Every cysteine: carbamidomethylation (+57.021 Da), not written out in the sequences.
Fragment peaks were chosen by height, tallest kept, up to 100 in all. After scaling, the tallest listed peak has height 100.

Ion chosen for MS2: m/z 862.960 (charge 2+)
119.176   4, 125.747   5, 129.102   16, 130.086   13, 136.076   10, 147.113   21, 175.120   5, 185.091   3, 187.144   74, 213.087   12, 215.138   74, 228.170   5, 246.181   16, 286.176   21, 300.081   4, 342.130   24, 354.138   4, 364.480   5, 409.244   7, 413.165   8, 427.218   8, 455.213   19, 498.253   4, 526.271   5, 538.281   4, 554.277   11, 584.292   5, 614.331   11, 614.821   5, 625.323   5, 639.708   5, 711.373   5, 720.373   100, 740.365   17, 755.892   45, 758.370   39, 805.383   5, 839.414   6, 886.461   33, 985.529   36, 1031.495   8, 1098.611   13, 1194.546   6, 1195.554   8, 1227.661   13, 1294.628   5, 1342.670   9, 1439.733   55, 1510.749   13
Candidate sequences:
1) TLAPDEIVKGYEYVK - almost certain, 99%
Calculated monoisotopic mass: 1723.9033 Da | Bond coverage: 12 of 14 | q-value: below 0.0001 | From protein: Non-homologous end joining protein Ku (ku, A0ABN3Z7J4) | Protein positions: 54-68 | Neutral mass: 1723.905 Da
Marked peaks: y12++ = 720.373 | b2 = 215.138 | a2 = 187.144 | y12 = 1439.733 | y13++ = 755.892 | y6 = 758.370 | y8 = 985.529 | y7 = 886.461 | int PDE = 342.130 | y1 = 147.113 | b3 = 286.176 | int PDEI = 455.213 | b13++ = 740.365 | y2 = 246.181 | y1-H2O = 129.102 | y1-NH3 = 130.086 | y13 = 1510.749 | y9 = 1098.611 | y10 = 1227.661 | int PD = 213.087 | y10++ = 614.331 | int PDEIV = 554.277 | immonium Y = 136.076 | y11 = 1342.670 | int APDE = 413.165 | y3 = 409.244 | y2-H2O = 228.170 | y12-H2O++ = 711.373 | b5 = 498.253 | y4 = 538.281 | int PD-CO = 185.091

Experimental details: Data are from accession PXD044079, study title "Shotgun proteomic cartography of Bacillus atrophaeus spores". The origin of the sample is Bacillus atrophaeus ATCC 9372. Recorded for this sample: strain: ATCC 9372; material: spores; extract: SDS-PAGE single band, trypsin digest. The enzyme used for digestion was trypsin. The instrument in this experiment was Q Exactive HF.